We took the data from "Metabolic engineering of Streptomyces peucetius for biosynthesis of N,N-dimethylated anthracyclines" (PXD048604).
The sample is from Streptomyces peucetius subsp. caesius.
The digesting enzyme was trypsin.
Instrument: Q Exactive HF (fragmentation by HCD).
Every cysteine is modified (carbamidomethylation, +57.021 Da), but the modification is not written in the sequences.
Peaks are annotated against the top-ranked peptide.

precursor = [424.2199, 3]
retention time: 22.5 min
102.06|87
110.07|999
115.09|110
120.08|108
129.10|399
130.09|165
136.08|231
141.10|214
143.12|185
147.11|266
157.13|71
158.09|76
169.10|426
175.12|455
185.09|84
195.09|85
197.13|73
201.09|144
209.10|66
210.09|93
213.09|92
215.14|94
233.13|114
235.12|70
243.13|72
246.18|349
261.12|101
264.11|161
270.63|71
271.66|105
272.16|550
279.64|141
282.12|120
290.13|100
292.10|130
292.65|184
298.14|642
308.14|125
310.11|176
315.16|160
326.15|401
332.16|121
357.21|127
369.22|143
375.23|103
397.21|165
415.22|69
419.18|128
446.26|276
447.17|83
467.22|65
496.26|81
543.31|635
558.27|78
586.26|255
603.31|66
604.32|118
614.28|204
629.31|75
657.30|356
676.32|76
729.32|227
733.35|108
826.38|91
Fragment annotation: 110.07 imm H; 298.14 int PAE; 543.31 y5; 272.16 y5++; 169.10 int AP; 326.15 b3; 129.10 y1-H2O; 657.30 b6; 246.18 y2; 446.26 y4; 147.11 y1; 586.26 b5; 136.08 imm Y; 141.10 int AP-CO; 130.09 y1-NH3; 201.09 int AE; 357.21 y3-H2O; 308.14 b3-H2O; 332.16 int PYA; 233.13 int PY-CO; 375.23 y3; 261.12 int PY; 102.06 imm E; 558.27 a5; 629.31 a6; 235.12 int HP
Best candidate: STHPYAAPAEVK
Confidence: 99%
Mods: none | Theoretical neutral mass: 1269.6354 Da | Mass error: +2.0 ppm | Matched intensity: 61% | Backbone bonds with an ion: 8 of 11 | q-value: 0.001 | Neutral mass: 1269.638 Da | Stretches of unproven order: S1-H3, P4-Y5